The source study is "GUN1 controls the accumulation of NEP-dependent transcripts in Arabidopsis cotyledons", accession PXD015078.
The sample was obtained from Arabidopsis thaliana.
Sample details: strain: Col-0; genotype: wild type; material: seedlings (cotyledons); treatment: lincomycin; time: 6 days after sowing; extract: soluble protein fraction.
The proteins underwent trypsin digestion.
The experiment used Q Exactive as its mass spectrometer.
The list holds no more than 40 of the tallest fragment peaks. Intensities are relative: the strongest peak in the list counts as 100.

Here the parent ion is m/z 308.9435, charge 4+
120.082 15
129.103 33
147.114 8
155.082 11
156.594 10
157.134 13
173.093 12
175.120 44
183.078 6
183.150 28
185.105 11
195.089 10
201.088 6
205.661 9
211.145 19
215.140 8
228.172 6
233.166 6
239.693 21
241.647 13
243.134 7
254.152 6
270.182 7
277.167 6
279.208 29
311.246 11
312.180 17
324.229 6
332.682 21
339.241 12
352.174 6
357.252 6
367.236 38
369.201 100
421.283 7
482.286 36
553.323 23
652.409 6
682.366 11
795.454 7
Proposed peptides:
1. VKPLLEALGHR 98%
Mods: none
Formula: C56H97N17O14
Monoisotopic mass: 1231.7401 Da
Precursor mass error: +3.9 ppm
Matched intensity: 68%
Cleavages seen: 8 of 10
Residues the ladder does not order: V1-K2, P3-L4
Fragment matches:
156.594,y2 2+
173.093,int EA-CO
175.120,y1
183.078,int EA-H2O
185.105,y3 2+
195.089,int GH
201.088,int EA
211.145,b2-NH3
215.140,int LE-CO
228.172,b2
241.647,y4 2+
243.134,int LE
277.167,y5 2+
312.180,y2
324.229,int PLL
332.682,y6-H2O 2+
339.241,int KPL
352.174,y3-NH3
367.236,b7-H2O 2+
369.201,y3
421.283,b4-NH3
482.286,y4
553.323,y5
682.366,y6
795.454,y7